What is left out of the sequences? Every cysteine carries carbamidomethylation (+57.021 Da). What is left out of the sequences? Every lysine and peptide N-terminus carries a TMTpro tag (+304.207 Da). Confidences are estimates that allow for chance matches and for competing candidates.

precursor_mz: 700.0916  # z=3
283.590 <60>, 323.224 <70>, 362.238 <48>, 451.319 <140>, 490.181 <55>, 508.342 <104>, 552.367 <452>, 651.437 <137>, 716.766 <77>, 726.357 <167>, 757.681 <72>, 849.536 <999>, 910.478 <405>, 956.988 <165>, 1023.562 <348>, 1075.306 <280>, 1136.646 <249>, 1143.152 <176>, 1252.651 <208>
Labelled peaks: {"y(1)": 451.319, "y(2)": 552.367, "y(3)": 651.437, "y(5)": 849.536, "b(3)": 726.357, "b(5)": 910.478, "b(6)": 1023.562, "b(7)": 1136.646}
Leading candidate: FCNLALLLPTVTK
Confidence in the match: almost certain
Modifications: only the fixed ones
Matched intensity: 69%
Backbone bonds with an ion: 8 of 12
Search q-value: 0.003
Protein: Regulator of microtubule dynamics protein 2 (RMDN2, Q96LZ7)
Position in protein: 380-392
Organism: Homo sapiens

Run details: Sample origin: Homo sapiens. Digestion protease: trypsin. Instrument of acquisition: Q Exactive.